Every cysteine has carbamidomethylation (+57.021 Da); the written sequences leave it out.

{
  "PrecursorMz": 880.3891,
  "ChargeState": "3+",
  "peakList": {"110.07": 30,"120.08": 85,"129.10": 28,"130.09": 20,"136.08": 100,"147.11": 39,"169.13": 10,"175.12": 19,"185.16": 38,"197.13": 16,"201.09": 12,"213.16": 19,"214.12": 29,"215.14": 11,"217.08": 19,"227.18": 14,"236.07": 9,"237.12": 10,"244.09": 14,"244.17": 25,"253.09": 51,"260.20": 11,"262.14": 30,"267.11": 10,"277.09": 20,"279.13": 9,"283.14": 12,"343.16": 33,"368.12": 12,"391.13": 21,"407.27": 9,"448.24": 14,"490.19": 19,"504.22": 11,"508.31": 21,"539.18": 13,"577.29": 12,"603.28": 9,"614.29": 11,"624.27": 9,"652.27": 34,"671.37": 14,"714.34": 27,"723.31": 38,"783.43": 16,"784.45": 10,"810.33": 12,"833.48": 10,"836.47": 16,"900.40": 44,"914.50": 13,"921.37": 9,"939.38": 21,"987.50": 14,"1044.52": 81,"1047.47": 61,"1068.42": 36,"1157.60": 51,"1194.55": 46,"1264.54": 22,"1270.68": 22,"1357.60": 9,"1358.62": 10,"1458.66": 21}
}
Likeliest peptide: DHDGNLASEELTYFFGEHESVDK
Confidence: confident, 99%
Chemical formula: C115H163N29O43 | Explained intensity: 57% | Bond coverage: 18 of 22 | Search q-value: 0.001 | From protein: Glucosidase 2 subunit beta (LOC118269710, A0A2H1VSG9) | Location: 257-279 | Protein's organism: Spodoptera frugiperda
Fragment ions: 147.11 [y1] | 262.14 [y2] | 448.24 [y4] | 577.29 [y5] | 714.34 [y6] | 900.40 [y8] | 1047.47 [y9] | 1194.55 [y10] | 1357.60 [y11] | 1458.66 [y12] | 253.09 [b2] | 368.12 [b3] | 539.18 [b5] | 652.27 [b6] | 723.31 [b7] | 810.33 [b8] | 939.38 [b9] | 1068.42 [b10] | 129.10 [y1-H2O] | 130.09 [y1-NH3] | 921.37 [b9-H2O] | 1264.54 [b12-H2O] | 624.27 [a6] | 197.13 [int LT-H2O] | 215.14 [int LT] | 217.08 [int SE] | 110.07 [imm(H)] | 120.08 [imm(F)] | 136.08 [imm(Y)]

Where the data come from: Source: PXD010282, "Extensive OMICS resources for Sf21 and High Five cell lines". The study's record names Spodoptera frugiperda and Trichoplusia ni. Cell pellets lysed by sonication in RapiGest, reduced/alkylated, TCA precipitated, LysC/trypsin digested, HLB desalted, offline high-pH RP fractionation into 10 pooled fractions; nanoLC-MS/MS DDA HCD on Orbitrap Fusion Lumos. The sample: strain: Sf21; material: cells; extract: tryptic peptides, high pH reversed-phase prefractionated; method: MaxQuant Andromeda peak list, HCD FTMS. Enzymatic digestion was performed using trypsin. Charge deconvolution was applied to those fragments whose charge was readable.